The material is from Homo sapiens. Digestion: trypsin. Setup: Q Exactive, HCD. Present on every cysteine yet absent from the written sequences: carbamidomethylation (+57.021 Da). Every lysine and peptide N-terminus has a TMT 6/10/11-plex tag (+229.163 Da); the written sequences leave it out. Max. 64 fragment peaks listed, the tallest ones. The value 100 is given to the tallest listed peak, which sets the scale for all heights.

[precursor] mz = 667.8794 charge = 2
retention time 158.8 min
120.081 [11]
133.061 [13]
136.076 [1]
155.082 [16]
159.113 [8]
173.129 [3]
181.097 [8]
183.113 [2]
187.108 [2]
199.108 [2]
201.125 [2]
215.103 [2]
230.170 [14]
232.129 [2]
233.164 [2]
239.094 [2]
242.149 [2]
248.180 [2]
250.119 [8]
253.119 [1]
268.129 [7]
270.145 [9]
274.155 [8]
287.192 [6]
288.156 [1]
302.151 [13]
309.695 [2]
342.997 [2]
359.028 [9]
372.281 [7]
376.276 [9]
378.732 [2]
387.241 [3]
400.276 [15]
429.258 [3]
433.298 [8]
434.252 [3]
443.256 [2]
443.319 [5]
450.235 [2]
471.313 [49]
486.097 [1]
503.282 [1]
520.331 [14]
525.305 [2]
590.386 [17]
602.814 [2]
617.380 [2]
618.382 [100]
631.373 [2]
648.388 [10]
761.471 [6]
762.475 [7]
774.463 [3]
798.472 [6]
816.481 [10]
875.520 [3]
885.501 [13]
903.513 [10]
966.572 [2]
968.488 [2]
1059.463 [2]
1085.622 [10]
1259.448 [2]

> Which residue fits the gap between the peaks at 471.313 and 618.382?
The spacing comes out at 147.069. That corresponds to phenylalanine (F), residue mass 147.068.

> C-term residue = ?
Asparagine [N].

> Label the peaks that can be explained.
y1 +N (133.06) | y2 +V (232.13) | b1 +G (287.19) | b2 +I (400.28) | b3 +A (471.31) | b4 +F (618.38) | b6 +PT (816.48) | b7 +S (903.51) | y2-17 (215.10) | b6-18 (798.47) | b7-18 (885.50) | b9-18 (1085.62) | a2 (372.28) | a3 (443.32) | a4 (590.39) | a7 (875.52) | int(SV-28) (159.11) | int(SI-28) (173.13) | int(PT-18) (181.10) | int(SI-18) (183.11) | int(SV) (187.11) | int(PT) (199.11) | int(SI) (201.13) | int(SIS-18) (270.15) | int(SIS) (288.16) | immonium F (120.08) | whole tag (230.17)

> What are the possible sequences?
GIAFPTSISVN
Estimated confidence: confident, 99%

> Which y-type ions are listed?
y1 and y2.

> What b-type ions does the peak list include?
b1, b2, b3, b4, b6 and b7.

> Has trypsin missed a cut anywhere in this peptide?
None were missed.

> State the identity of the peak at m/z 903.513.
The identity of the m/z 903.513 peak is b7: the first 7 residues (GIAFPTS), charge 1+.